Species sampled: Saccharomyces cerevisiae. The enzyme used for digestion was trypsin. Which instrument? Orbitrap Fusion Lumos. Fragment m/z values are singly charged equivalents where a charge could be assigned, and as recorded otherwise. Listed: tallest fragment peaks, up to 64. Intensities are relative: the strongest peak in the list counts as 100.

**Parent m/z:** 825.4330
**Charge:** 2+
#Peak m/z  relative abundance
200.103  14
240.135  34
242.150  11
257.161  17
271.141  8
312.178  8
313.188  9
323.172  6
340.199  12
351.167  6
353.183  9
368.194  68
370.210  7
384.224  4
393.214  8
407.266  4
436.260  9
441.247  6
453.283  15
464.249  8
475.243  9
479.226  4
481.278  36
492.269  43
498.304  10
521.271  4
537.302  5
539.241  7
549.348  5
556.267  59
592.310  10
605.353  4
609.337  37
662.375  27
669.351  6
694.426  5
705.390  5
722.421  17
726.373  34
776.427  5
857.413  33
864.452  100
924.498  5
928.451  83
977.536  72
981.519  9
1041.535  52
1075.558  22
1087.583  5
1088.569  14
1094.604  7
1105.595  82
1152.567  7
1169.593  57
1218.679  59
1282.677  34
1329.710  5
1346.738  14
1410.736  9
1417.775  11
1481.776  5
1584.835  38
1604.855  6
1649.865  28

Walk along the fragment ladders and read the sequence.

Precursor neutral mass is 1648.851 Da (m/z 825.4330, charge state 2+).

The y-ion series, read from the C-terminus, with a start of 19.018 (water plus a proton):
y2 312.178: +293.160 = a gap that fits H + R (order open)
y4 556.267: +244.089 = a gap that fits D + E, or M(+15.99) + P (order open)
y5 669.351: +113.084 = L/I
y6 726.373: +57.022 = G
y7 857.413: +131.040 = M
y8 928.451: +71.038 = A
y9 1041.535: +113.084 = L/I
y10 1169.593: +128.058 = Q
y11 1282.677: +113.084 = L/I
y12 1410.736: +128.059 = Q
y13 1481.776: +71.040 = A
Subtract the last y ion from the whole peptide (MH+): 168.08 = a gap that fits A + P (order open)

b series, read from the N-terminus, starting from a proton (1.007):
b? 240.135: +239.128 = a gap, not read here
b? 368.194: +128.059 = Q
b? 481.278: +113.084 = L/I
b? 609.337: +128.059 = Q
b? 722.421: +113.084 = L/I
b? 924.498: +202.077 = a gap that fits A + M, or C + V, or D + S, or T + T (order open)
b? 981.519: +57.021 = G
b? 1094.604: +113.085 = L/I

The steps fix (168.08 Da)AQLQLAMGL(244.089 Da)(293.160 Da), where a mass stands for residues that they leave open. Leu and Ile weigh the same, so both are written L.

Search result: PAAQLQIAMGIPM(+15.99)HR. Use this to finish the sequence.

Gap 168.08 -> PA (168.090)
Gap 244.089 -> PM(+15.99) (244.088)
Gap 293.160 -> HR (293.160)
Total: 1648.854 Da calculated, 1648.851 Da from the precursor.

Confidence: high
Ion assignments: y8-CH4SO (864.45); y8 (928.45); y10-CH4SO (1105.60); y9-CH4SO (977.54); b4 (368.19); y4 (556.27); y11-CH4SO (1218.68); y10 (1169.59); y9 (1041.54); y4-CH4SO (492.27); b6 (609.34); b5 (481.28); y11 (1282.68); b3 (240.14); y6 (726.37); y7 (857.41); precursor (1649.87); y6-CH4SO (662.38); b7 (722.42); a5 (453.28); y12-CH4SO (1346.74); int AQ (200.10); a4 (340.20); y13-CH4SO (1417.78); int QL (242.15); b6-NH3 (592.31); b10 (981.52); y12 (1410.74); int AQL (313.19); b5-NH3 (464.25); int AAQ (271.14); y2 (312.18); b11 (1094.60); int QLQ (370.21); y4-NH3 (539.24); y10-NH3 (1152.57); y5 (669.35); b4-NH3 (351.17); int AQLQ (441.25); b8-NH3 (776.43); a7 (694.43); y13 (1481.78); b9 (924.50); b7-NH3 (705.39); int AAQL (384.22); y5-CH4SO (605.35); y9²⁺ (521.27)